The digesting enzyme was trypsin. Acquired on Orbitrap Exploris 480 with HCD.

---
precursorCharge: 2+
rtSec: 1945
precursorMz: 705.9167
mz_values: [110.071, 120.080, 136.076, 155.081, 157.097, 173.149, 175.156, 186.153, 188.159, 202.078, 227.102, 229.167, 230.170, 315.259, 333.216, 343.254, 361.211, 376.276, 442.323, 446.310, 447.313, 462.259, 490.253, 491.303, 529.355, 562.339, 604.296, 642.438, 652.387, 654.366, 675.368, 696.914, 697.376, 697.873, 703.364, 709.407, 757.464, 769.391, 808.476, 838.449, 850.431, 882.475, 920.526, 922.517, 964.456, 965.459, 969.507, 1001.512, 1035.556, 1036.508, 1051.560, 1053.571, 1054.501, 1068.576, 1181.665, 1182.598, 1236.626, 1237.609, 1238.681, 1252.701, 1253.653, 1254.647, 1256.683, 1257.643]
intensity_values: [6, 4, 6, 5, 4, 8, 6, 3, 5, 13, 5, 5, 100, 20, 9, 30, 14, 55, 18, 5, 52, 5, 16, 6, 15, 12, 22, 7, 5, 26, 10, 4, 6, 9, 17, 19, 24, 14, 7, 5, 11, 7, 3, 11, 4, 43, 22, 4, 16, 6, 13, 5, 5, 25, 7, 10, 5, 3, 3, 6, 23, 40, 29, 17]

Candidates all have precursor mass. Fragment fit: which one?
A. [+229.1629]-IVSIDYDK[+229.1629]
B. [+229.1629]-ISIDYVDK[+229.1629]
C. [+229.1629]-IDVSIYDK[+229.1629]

Choice A, [+229.1629]-IVSIDYDK[+229.1629]. Ion types: b and y; matched: 14 for A, 6 for B and 8 for C.

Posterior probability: 99%
Explained peaks: 136.076 is imm Y; 230.170 is intact tag; 315.259 is a1; 343.254 is b1; 376.276 is y1; 442.323 is b2; 491.303 is y2; 529.355 is b3; 642.438 is b4; 654.366 is y3; 696.914 is p-H2O²⁺; 757.464 is b5; 769.391 is y4; 882.475 is y5; 920.526 is b6; 969.507 is y6; 1035.556 is b7; 1051.560 is y7-NH3; 1068.576 is y7